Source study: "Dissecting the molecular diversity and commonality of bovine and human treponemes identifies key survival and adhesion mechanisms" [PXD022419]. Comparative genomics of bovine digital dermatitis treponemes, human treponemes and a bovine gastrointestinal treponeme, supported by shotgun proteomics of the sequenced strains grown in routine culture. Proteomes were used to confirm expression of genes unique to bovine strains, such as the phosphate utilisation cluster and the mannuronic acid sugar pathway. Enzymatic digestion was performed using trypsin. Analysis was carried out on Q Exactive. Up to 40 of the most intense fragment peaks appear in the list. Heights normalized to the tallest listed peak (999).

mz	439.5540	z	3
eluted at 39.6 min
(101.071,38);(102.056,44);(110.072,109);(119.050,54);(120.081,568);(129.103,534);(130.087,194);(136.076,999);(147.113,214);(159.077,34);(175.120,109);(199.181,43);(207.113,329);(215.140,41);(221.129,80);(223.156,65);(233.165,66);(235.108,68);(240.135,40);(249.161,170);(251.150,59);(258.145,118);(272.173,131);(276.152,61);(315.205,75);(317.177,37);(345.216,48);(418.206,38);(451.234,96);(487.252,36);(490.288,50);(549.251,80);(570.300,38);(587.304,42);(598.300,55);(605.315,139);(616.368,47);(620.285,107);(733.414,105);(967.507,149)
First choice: HIEAFVAMQDR
Chance of being right: 99%
Next best: none
PTMs: none
Formula: C57H89N17O17S
Calculated monoisotopic mass: 1315.6343 Da
Mass error: +4.4 ppm
Matched intensity: 26%
Cleavages seen: 7 of 10
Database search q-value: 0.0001
Source protein: Gfo/Idh/MocA family oxidoreductase (FUT82_08630, A0A0B7GSE8)
Residues the ladder does not order: H1-I2, E3-A4, Q9-D10
Fragment annotation:
101.071 imm(Q)
102.056 imm(E)
110.072 imm(H)
120.081 imm(F)
175.120 y(1)
223.156 a(2)
251.150 b(2)
418.206 y(3)
451.234 b(4)
549.251 y(4)
598.300 b(5)
620.285 y(5)
Probable second peptide in the scan: LYASFKDTLEK/3 at m/z 438.90, with y(1) 147.113, y(4) 490.288, y(5) 605.315, y(6) 733.414, y(8) 967.507